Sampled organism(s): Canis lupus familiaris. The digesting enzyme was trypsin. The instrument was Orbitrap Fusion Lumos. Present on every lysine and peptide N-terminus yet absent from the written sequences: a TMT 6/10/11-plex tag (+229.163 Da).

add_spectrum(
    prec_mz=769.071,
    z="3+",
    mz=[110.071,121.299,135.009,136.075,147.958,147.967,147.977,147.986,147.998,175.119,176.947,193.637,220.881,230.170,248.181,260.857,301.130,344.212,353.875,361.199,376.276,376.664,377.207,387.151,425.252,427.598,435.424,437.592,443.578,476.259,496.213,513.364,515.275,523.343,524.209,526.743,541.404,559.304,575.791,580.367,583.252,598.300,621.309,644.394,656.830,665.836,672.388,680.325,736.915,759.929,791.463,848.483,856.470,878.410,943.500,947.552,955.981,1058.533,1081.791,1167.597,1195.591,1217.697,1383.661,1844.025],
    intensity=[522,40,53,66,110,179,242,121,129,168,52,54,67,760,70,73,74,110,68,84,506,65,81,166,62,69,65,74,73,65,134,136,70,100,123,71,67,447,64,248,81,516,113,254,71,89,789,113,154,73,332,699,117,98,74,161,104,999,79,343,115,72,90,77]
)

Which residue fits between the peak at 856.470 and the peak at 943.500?
Gap: 87.030 | Match: serine (S) | Residue mass: 87.032

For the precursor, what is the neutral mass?
2304.191 Da; that is (m/z − 1.00728) times 3.

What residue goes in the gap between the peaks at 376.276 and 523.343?
The difference is 147.067, which corresponds to phenylalanine (F), residue mass 147.068.

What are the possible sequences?
NTNIPSSDHYVGPNGFK, high

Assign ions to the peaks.
- 1058.53: b8
- 672.39: b4
- 230.17: whole tag
- 848.48: y6
- 110.07: imm(H)
- 598.30: b9^2+
- 376.28: y1
- 559.30: b3
- 1167.60: a9
- 791.46: y5
- 644.39: a4
- 580.37: y3
- 387.15: internal PSSD
- 947.55: y7
- 524.21: internal PSSDH
- 856.47: b6
- 1195.59: b9
- 344.21: b1
- 523.34: y2
- 301.13: internal HY
- 943.50: b7
- 136.08: imm(Y)

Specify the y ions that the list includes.
y1, y2, y3, y5, y6 and y7.

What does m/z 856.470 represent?
That's b6 at m/z 856.470, in other words the first 6 residues (NTNIPS), charge 1+.